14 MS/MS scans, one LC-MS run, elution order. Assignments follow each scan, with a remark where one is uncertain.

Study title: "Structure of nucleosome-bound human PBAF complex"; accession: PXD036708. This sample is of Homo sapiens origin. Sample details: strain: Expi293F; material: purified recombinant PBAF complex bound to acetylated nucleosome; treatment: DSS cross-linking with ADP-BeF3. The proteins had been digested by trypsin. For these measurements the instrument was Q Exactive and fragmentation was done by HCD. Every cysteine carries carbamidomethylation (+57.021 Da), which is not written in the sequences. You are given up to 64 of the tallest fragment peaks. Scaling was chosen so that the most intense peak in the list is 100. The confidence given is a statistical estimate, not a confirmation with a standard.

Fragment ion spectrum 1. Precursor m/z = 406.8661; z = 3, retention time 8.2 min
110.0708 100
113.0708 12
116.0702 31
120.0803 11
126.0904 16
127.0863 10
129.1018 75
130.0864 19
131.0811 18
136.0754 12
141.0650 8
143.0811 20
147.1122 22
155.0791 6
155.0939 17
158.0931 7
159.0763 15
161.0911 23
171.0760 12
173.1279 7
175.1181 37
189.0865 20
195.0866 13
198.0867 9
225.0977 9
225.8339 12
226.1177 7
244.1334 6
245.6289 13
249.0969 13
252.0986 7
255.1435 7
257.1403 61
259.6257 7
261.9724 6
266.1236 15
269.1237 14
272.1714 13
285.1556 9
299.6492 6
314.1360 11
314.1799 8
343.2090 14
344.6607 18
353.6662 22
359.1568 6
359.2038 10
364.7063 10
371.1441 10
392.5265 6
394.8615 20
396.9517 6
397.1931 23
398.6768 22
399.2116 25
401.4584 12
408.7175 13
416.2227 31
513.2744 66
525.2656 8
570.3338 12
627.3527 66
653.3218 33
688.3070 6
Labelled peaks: 110.0708 [imm H]; 513.2744 [y(5)]; 257.1403 [y(5)^2]; 175.1181 [y(1)]; 416.2227 [y(4)]; 353.6662 [b(7)^2]; 344.6607 [b(7)-H2O^2]; 195.0866 [b(2)]; 314.1360 [b(3)-H2O]; 359.2038 [y(3)]; 259.6257 [b(5)^2]; 158.0931 [y(1)-NH3]; 688.3070 [b(7)-H2O]
First choice: GHHSVSTPGPSR 0.90

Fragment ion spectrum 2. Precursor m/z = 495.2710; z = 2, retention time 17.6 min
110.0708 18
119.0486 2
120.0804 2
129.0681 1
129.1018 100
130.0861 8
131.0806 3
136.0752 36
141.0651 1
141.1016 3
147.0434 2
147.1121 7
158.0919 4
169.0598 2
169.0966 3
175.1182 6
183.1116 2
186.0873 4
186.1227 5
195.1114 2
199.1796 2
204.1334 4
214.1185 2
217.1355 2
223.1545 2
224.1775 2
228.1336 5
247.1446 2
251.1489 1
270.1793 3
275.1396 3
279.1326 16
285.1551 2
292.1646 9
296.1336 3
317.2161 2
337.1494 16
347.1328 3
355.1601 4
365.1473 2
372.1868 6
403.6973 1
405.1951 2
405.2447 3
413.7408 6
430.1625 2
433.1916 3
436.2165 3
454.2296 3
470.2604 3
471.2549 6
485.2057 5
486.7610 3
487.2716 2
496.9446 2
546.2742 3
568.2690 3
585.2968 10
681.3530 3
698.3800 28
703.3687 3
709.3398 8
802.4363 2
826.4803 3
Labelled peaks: 129.1018 [y(1)-H2O]; 136.0752 [imm Y]; 698.3800 [y(6)]; 585.2968 [y(5)]; 292.1646 [b(2)]; 130.0861 [y(1)-NH3]; 147.1121 [y(1)]; 413.7408 [y(7)^2]; 471.2549 [y(4)]; 372.1868 [y(3)]; 355.1601 [y(3)-NH3]; 681.3530 [y(6)-NH3]; 454.2296 [y(4)-NH3]; 568.2690 [y(5)-NH3]; 405.2447 [b(3)]; 486.7610 [prec-NH3^2]; 275.1396 [b(2)-NH3]; 826.4803 [y(7)]
First choice: YKLNVD[-18.0106]QK 0.85

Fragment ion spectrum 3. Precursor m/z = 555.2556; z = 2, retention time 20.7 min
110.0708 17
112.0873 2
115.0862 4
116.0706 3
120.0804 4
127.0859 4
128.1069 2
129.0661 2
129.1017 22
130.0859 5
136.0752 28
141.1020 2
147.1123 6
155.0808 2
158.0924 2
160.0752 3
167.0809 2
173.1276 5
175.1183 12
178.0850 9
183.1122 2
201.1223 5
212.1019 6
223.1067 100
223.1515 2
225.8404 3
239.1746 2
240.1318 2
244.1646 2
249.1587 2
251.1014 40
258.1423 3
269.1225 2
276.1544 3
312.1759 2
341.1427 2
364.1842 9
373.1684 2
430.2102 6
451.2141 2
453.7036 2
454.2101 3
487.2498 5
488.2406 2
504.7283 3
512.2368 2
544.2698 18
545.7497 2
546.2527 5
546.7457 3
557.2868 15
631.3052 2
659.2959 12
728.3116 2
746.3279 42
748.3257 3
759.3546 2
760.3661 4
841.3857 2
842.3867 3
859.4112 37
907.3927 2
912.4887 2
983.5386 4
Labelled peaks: 223.1067 [a(2)]; 746.3279 [y(7)]; 251.1014 [b(2)]; 859.4112 [y(8)]; 136.0752 [imm Y]; 129.1017 [y(1)-H2O]; 544.2698 [y(5)]; 659.2959 [y(6)]; 364.1842 [b(3)]; 147.1123 [y(1)]; 430.2102 [y(8)^2]; 212.1019 [internal-PN]; 546.2527 [prec-H2O^2]; 487.2498 [y(4)]; 201.1223 [internal-LS]; 130.0859 [y(1)-NH3]; 173.1276 [internal-LS-CO]; 127.0859 [internal-GP-CO]; 258.1423 [y(2)-H2O]; 546.7457 [prec-NH3^2]; 276.1544 [y(2)]; 842.3867 [y(8)-NH3]; 341.1427 [internal-PNE]; 728.3116 [y(7)-H2O]; 269.1225 [internal-GPN]; 373.1684 [y(3)-NH3]; 451.2141 [b(4)]; 155.0808 [internal-GP]; 183.1122 [internal-LS-H2O]
First choice: SYLSDGPNEK 0.99

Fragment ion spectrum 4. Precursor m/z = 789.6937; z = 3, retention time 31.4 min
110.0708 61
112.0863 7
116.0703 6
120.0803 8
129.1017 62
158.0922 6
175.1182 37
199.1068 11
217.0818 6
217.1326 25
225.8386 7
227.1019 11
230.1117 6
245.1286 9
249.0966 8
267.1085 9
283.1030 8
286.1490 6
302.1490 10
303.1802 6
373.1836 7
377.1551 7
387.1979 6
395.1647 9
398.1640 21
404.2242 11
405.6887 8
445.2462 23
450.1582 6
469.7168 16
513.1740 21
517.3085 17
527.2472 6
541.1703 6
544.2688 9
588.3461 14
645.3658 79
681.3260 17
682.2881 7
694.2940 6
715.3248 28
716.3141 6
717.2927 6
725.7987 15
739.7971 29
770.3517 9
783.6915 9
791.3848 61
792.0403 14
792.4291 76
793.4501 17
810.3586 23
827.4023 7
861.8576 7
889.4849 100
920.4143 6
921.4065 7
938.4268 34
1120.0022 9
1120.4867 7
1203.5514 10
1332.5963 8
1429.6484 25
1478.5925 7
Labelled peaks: 889.4849 [y(8)]; 645.3658 [y(6)]; 792.4291 [y(7)]; 110.0708 [imm H]; 175.1182 [y(1)]; 938.4268 [b(8)]; 739.7971 [b(13)^2]; 715.3248 [y(13)^2]; 217.1326 [internal-PF-CO]; 1429.6484 [y(13)]; 445.2462 [y(8)^2]; 517.3085 [y(4)]; 681.3260 [b(6)]; 469.7168 [b(8)^2]; 588.3461 [y(5)]; 199.1068 [b(2)-NH3]; 227.1019 [internal-PE]; 404.2242 [y(3)]; 1203.5514 [y(11)]; 302.1490 [internal-PFG]; 1120.0022 [y(20)^2]; 770.3517 [y(14)-H2O^2]; 783.6915 [prec-H2O^3]; 267.1085 [internal-HE]; 544.2688 [b(5)]; 245.1286 [internal-PF]; 395.1647 [internal-QHE]; 1332.5963 [y(12)]; 120.0803 [imm F]; 249.0966 [internal-HE-H2O]; 405.6887 [b(7)^2]; 1478.5925 [b(13)]; 373.1836 [internal-PFGA]; 921.4065 [b(8)-NH3]; 377.1551 [internal-QHE-H2O]; 861.8576 [b(15)^2]; 112.0863 [imm R-NH3]; 286.1490 [y(2)-NH3]; 920.4143 [b(8)-H2O]; 158.0922 [y(1)-NH3]; 541.1703 [internal-PED[-18.0106]GC]; 387.1979 [y(3)-NH3]; 217.0818 [internal-SE]; 527.2472 [b(5)-NH3]; 303.1802 [y(2)]; 230.1117 [internal-TQ]
First choice: KSEAQHEQPED[-18.0106]GCPFGALTQR 0.80 or KSEAQHEQPE[-18.0106]DGCPFGALTQR 0.05

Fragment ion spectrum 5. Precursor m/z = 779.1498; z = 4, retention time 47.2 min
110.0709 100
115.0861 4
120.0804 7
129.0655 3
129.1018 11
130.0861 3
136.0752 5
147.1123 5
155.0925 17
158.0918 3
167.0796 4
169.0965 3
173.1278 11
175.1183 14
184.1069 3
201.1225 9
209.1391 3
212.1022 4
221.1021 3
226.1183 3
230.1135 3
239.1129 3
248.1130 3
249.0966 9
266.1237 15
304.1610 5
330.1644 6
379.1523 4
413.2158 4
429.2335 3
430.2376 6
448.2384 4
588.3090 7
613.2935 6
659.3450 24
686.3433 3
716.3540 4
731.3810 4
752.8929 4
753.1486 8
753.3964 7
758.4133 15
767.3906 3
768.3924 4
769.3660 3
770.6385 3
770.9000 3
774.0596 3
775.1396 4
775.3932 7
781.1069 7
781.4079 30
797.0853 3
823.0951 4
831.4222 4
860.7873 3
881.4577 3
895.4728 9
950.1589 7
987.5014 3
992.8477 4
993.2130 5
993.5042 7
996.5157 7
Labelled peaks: 110.0709 [imm H]; 659.3450 [y(7)]; 266.1237 [b(2)]; 758.4133 [y(8)]; 175.1183 [y(1)]; 173.1278 [internal-LS-CO]; 895.4728 [y(9)]; 201.1225 [internal-LS]; 249.0966 [b(2)-NH3]; 588.3090 [y(6)]; 950.1589 [y(26)^3]; 996.5157 [y(10)]; 430.2376 [y(4)]; 330.1644 [internal-LSE]; 831.4222 [b(14)^2]; 413.2158 [y(4)-NH3]; 448.2384 [y(9)^2]; 992.8477 [y(27)^3]; 212.1022 [internal-QT-H2O]; 379.1523 [b(3)-H2O]; 158.0918 [y(1)-NH3]; 239.1129 [internal-TH]; 767.3906 [b(13)^2]; 169.0965 [internal-AP]; 221.1021 [internal-TH-H2O]; 226.1183 [internal-PQ]; 230.1135 [internal-QT]; 248.1130 [b(2)-H2O]
First choice: HQMLSEIRPQAIEQVQTQTHVASAPASR 0.90

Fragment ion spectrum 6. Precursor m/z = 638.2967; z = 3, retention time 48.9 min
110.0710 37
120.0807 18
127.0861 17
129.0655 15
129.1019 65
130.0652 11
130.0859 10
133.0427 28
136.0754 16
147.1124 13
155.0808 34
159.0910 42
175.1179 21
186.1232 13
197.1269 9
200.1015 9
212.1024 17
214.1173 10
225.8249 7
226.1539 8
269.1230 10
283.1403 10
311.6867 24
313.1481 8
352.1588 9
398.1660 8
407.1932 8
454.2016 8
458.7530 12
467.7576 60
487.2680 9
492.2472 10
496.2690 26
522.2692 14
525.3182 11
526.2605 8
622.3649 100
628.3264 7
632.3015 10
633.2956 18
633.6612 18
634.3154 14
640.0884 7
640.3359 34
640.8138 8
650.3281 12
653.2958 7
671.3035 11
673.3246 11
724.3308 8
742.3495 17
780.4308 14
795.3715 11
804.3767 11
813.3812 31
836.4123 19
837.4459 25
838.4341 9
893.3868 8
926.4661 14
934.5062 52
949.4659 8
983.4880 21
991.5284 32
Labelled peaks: 129.1019 [y(1)-H2O]; 159.0910 [imm W]; 133.0427 [imm C(cam)]; 836.4123 [y(6)]; 633.2956 [y(5)-NH3]; 120.0807 [imm F]; 522.2692 [y(4)]; 147.1124 [y(1)]; 650.3281 [y(5)]; 804.3767 [b(7)]; 673.3246 [b(6)]; 130.0859 [y(1)-NH3]; 632.3015 [prec-H2O^3]; 526.2605 [b(5)]; 226.1539 [b(2)]
First choice: KPGQN[+0.9840]FMCLWQSCKK 0.85 or KPGQ[+0.9840]NFMCLWQSCKK 0.10

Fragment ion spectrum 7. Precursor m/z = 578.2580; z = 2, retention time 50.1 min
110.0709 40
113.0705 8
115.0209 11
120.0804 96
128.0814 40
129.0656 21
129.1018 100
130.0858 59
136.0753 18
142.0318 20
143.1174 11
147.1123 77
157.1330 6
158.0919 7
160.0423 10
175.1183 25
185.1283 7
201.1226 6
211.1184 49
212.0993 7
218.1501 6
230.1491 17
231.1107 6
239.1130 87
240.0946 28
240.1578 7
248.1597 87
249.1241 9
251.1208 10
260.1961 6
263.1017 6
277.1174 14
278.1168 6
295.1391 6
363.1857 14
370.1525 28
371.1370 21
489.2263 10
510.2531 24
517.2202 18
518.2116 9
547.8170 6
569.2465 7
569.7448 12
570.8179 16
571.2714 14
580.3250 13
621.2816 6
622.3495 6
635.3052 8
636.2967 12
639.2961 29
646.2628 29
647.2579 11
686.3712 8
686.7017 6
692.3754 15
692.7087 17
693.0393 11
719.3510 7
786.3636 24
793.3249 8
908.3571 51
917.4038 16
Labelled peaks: nothing assigned
First choice: none found

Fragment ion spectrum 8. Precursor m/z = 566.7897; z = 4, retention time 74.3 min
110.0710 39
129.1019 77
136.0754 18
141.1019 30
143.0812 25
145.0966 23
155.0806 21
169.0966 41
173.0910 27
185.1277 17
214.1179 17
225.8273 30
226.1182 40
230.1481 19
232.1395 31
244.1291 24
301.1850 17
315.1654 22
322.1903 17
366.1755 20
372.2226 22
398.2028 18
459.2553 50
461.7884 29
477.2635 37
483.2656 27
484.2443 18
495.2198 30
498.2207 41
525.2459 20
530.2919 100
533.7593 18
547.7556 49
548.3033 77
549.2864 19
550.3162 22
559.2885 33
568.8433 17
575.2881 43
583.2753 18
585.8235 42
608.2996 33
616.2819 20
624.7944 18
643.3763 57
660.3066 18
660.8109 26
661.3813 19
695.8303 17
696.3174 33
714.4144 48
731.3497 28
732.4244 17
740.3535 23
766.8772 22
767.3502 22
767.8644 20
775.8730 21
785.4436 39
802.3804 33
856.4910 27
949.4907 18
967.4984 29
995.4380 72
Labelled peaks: 530.2919 [y(6)]; 129.1019 [y(1)-H2O]; 995.4380 [b(9)]; 643.3763 [y(7)]; 459.2553 [y(5)]; 547.7556 [b(10)^2]; 714.4144 [y(8)]; 585.8235 [y(14)^2]; 498.2207 [b(9)^2]; 226.1182 [internal-AAT[-18.0106]]; 110.0710 [imm H]; 785.4436 [y(9)]; 696.3174 [b(14)-NH3^2]; 802.3804 [b(17)-H2O^2]; 608.2996 [b(5)]; 495.2198 [b(4)]; 731.3497 [b(15)-H2O^2]; 856.4910 [y(10)]; 173.0910 [internal-AT]; 660.8109 [b(13)-NH3^2]; 143.0812 [internal-AA]; 244.1291 [internal-ATA]; 145.0966 [internal-AT-CO]; 740.3535 [b(15)^2]; 315.1654 [internal-ATAA]; 766.8772 [b(16)-H2O^2]; 767.3502 [b(16)-NH3^2]; 372.2226 [y(4)]; 775.8730 [b(16)^2]; 155.0806 [internal-AT[-18.0106]]; 366.1755 [b(3)]; 230.1481 [y(2)]; 583.2753 [b(11)^2]; 660.3066 [b(13)-H2O^2]; 624.7944 [b(12)-H2O^2]; 185.1277 [internal-AL]; 322.1903 [y(7)^2]; 214.1179 [internal-NV]; 301.1850 [y(3)]; 695.8303 [b(14)-H2O^2]
First choice: VEHEISEGNVATAAAAALASAAT[-18.0106]K 0.90

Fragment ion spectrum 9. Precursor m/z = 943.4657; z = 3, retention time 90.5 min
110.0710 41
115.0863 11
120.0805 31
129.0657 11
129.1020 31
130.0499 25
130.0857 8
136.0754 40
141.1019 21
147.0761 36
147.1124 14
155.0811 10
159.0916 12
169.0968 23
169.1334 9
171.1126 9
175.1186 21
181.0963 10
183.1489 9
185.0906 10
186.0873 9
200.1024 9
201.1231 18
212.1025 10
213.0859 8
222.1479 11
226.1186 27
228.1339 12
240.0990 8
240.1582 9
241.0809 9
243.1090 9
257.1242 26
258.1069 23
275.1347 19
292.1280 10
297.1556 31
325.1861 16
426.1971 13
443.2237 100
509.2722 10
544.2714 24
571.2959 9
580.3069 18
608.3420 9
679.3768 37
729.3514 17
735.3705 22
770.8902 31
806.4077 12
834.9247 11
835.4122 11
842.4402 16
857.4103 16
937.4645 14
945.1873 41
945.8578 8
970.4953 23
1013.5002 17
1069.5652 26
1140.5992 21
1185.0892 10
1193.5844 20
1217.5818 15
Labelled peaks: 136.0754 [imm Y]; 120.0805 [imm F]; 1069.5652 [b(10)]; 735.3705 [b(13)-NH3^2]; 175.1186 [y(1)]; 729.3514 [b(7)]; 842.4402 [b(8)]; 937.4645 [prec-NH3^3]
First choice: LCDAVAVLLNM[+15.9949]RNPDGGFATYETKR selected as M+1 0.45

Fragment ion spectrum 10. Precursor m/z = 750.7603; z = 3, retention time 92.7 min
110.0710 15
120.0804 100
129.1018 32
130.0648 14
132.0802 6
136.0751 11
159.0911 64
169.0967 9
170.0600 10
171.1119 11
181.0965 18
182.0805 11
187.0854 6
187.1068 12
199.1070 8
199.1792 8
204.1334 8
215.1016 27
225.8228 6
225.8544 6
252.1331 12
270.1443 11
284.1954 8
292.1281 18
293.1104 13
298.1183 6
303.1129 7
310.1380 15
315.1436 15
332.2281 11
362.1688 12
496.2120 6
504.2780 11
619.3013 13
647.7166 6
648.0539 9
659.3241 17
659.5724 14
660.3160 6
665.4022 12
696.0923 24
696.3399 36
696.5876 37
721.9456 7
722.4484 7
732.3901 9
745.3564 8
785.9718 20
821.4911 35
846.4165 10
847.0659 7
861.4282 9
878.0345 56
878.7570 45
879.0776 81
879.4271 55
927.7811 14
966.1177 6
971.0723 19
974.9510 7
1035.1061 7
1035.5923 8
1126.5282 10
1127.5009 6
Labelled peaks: 159.0911 [imm W]; 878.0345 [b(16)^2]; 821.4911 [b(15)^2]; 785.9718 [b(14)^2]; 971.0723 [b(17)^2]; 292.1281 [y(2)-H2O]; 310.1380 [y(2)]; 110.0710 [imm H]; 293.1104 [y(2)-NH3]; 665.4022 [b(12)^2]; 182.0805 [y(1)]; 136.0751 [imm Y]; 199.1792 [a(2)]; 284.1954 [b(3)]; 722.4484 [b(13)^2 13C]; 1035.1061 [b(18)^2]; 721.9456 [b(13)^2]; 496.2120 [y(3)]
First choice: LLGIHTQTRPVIIQALWQY 0.90

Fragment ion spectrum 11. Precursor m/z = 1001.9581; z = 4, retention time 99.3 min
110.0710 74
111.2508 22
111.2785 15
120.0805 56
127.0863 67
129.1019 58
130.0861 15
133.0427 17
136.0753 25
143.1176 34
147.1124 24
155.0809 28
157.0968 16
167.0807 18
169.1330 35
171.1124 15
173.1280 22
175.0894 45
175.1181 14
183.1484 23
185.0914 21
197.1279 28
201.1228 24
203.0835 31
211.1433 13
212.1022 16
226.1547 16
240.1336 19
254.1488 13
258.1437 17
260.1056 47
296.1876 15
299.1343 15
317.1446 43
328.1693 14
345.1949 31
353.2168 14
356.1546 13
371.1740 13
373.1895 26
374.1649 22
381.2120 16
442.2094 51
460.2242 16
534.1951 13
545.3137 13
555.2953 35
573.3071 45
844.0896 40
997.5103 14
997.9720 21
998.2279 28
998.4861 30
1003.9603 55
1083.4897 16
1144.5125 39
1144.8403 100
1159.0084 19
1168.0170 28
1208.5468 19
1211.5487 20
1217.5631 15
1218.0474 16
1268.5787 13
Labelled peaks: 1144.8403 [y(32)^3]; 120.0805 [imm F]; 442.2094 [b(5)-H2O]; 260.1056 [b(3)]; 175.0894 [a(2)]; 573.3071 [b(6)]; 317.1446 [y(4)]; 555.2953 [b(6)-H2O]; 345.1949 [a(4)]; 203.0835 [b(2)]; 1168.0170 [y(22)^2]; 373.1895 [b(4)]; 374.1649 [y(5)]; 1211.5487 [y(34)^3]; 1208.5468 [y(23)-H2O^2]; 240.1336 [internal-GIS-H2O]; 1159.0084 [y(22)-H2O^2]; 258.1437 [internal-GIS]; 133.0427 [imm C(cam)]; 212.1022 [internal-GPG]; 460.2242 [b(5)]; 1083.4897 [y(30)^3]; 381.2120 [internal-PSPV]; 1217.5631 [y(23)^2]; 299.1343 [y(4)-H2O]; 328.1693 [internal-PVM]; 534.1951 [y(6)]; 356.1546 [y(5)-H2O]; 545.3137 [a(6)]
First choice: AMGISIPSPVMEN[-17.0265]NFVDLTEDTEEPKKTDVAECGPGGS 0.20 or AMGISIPSPVMENN[-17.0265]FVDLTEDTEEPKKTDVAECGPGGS 0.20

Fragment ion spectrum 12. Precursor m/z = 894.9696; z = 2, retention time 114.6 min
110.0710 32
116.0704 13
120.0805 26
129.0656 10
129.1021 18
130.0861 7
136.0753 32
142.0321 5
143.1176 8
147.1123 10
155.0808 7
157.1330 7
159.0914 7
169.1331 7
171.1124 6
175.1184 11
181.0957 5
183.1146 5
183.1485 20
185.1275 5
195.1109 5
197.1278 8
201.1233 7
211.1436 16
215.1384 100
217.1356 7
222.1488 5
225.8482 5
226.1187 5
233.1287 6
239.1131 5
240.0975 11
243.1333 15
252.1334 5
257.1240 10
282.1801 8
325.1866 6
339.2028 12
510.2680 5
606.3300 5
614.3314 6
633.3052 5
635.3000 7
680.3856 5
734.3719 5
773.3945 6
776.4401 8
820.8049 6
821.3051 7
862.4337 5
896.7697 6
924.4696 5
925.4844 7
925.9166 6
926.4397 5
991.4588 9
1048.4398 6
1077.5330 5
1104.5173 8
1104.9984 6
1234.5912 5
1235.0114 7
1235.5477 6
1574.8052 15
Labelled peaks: 215.1384 [y(2)]; 136.0753 [imm Y]; 1574.8052 [b(13)]; 339.2028 [internal-PIQ]; 197.1278 [y(2)-H2O]; 282.1801 [b(3)]; 157.1330 [a(2)]; 325.1866 [y(3)-H2O]; 185.1275 [b(2)]; 633.3052 [internal-PIQMY]
First choice: AIPLPIQMYYQQQPV 0.50

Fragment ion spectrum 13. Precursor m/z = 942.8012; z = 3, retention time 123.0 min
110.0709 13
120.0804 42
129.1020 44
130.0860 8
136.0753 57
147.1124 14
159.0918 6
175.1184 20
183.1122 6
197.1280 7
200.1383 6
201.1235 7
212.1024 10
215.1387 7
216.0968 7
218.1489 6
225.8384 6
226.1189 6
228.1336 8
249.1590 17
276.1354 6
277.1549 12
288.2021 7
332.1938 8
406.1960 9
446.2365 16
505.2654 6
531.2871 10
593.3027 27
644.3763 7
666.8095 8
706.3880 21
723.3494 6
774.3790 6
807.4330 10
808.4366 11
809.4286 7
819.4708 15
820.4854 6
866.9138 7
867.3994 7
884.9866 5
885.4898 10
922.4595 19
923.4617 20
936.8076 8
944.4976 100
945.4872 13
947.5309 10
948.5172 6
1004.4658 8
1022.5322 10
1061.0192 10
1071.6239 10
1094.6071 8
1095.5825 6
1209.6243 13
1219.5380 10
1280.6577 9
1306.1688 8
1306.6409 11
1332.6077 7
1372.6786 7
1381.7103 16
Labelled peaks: 136.0753 [imm Y]; 129.1020 [y(1)-H2O]; 120.0804 [imm F]; 593.3027 [y(5)]; 706.3880 [y(6)]; 446.2365 [y(4)]; 1381.7103 [y(12)]; 819.4708 [y(7)]; 147.1124 [y(1)]; 1209.6243 [y(10)]; 947.5309 [y(8)]; 1061.0192 [b(18)^2]; 1219.5380 [b(10)]; 1280.6577 [y(11)]; 936.8076 [prec-H2O^3]; 228.1336 [internal-NL]; 332.1938 [y(3)]; 666.8095 [b(11)^2]; 1004.4658 [b(17)^2]; 130.0860 [y(1)-NH3]; 1094.6071 [y(9)]; 201.1235 [y(2)-NH3]; 197.1280 [internal-LT-H2O]; 215.1387 [internal-LT]; 1332.6077 [b(11)]; 866.9138 [b(15)^2]; 723.3494 [b(12)^2]; 200.1383 [y(2)-H2O]; 218.1489 [y(2)]; 276.1354 [internal-FQ]
First choice: LKMEEYDD[-18.0106]VNLLTADFQLLFNNAK 0.30 or LKMEEYD[-18.0106]DVNLLTADFQLLFNNAK 0.30 or LKME[-18.0106]EYDDVNLLTADFQLLFNNAK 0.15 or LKMEE[-18.0106]YDDVNLLTADFQLLFNNAK 0.15

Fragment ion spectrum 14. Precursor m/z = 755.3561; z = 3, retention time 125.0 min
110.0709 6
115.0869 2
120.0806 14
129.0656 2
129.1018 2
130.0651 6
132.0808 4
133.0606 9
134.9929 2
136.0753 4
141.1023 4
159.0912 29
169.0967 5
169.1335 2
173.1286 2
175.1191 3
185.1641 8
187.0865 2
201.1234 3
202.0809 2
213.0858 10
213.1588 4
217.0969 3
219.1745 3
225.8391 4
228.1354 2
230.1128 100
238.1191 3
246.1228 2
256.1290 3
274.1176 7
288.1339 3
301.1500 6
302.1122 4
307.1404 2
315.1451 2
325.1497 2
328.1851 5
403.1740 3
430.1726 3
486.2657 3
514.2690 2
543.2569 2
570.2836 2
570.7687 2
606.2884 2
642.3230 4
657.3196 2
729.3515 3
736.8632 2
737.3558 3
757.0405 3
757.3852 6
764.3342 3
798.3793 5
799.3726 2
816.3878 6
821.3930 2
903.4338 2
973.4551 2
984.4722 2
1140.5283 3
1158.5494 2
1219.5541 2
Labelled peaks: 230.1128 [y(2)]; 159.0912 [imm W]; 120.0806 [imm F]; 213.0858 [y(2)-NH3]; 133.0606 [y(1)]; 185.1641 [a(2)]; 274.1176 [internal-SW]; 816.3878 [b(7)]; 301.1500 [y(3)]; 798.3793 [b(7)-H2O]; 328.1851 [b(3)]; 169.0967 [internal-PA]; 302.1122 [internal-DW]; 213.1588 [b(2)]; 642.3230 [b(5)]; 141.1023 [internal-PA-CO]; 201.1234 [internal-SL]; 256.1290 [internal-SPA]; 729.3515 [b(6)]; 430.1726 [internal-DWQ]; 238.1191 [internal-SPA-H2O]; 1140.5283 [b(11)-H2O]; 570.2836 [internal-PASSLN]; 246.1228 [internal-SW-CO]; 984.4722 [b(9)]; 543.2569 [internal-LDWQ]; 514.2690 [b(4)]; 173.1286 [internal-SL-CO]; 799.3726 [b(7)-NH3]; 1158.5494 [b(11)]; 606.2884 [y(6)]; 315.1451 [internal-WQ]; 202.0809 [internal-NS]; 228.1354 [internal-LN]
First choice: VLDWQSSPASSLNSWFSAAPN 0.99